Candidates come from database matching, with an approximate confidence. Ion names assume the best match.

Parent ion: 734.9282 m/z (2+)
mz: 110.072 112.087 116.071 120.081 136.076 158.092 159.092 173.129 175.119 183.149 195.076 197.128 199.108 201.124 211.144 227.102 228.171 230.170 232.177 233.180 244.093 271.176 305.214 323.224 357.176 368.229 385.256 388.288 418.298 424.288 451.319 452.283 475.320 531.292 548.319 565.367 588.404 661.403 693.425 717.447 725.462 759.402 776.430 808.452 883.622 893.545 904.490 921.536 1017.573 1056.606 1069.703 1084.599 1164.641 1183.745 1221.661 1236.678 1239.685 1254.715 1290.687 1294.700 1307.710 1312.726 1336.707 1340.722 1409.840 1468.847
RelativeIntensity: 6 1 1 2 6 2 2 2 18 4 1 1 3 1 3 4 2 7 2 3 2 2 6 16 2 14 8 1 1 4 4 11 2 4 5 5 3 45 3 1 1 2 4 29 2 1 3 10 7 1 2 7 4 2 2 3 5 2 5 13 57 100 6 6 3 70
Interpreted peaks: imm(R-NH3) at 112.087 | imm(F) at 120.081 | imm(Y) at 136.076 | y1-NH3 at 158.092 | y1 at 175.119 | y2-NH3 at 271.176 | cleaved tag at 305.214 | int. LQD at 357.176 | y3-NH3 at 368.229 | y3 at 385.256 | a1 at 424.288 | b1 at 452.283 | y4-NH3 at 531.292 | y4 at 548.319 | b2 at 565.367 | y5 at 661.403 | b3 at 693.425 | y6-NH3 at 759.402 | y6 at 776.430 | b4 at 808.452 | a5 at 893.545 | y7 at 904.490 | b5 at 921.536 | y8 at 1017.573 | a6 at 1056.606 | b6 at 1084.599 | precursor at 1468.847
Peptide: (tmtpro)-FLQDIYPLR
Match confidence: confident
Competing matches: n/a
Molecular formula: C64[13C]7H110N14[15N]2O17; Calculated mass: 1467.8410 Da; Intensity explained: 49%; Backbone bonds with an ion: 7 of 8; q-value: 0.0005; From protein: tRNA wybutosine-synthesizing protein 5 (TYW5, A0A9F2R0H0); Precursor neutral mass: 1467.842 Da; Stretches of unproven order: P7-L8

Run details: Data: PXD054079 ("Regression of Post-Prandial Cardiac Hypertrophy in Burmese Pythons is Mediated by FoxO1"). Species sampled: Python bivittatus. Sample conditions: material: heart ventricle tissue; mixed: pooled feeding timepoints (TMT multiplex). Protease for the digest: trypsin. Analysis was carried out on Q Exactive HF-X. Multiply charged fragments may be listed at their singly charged m/z, since the data were charge-deconvoluted.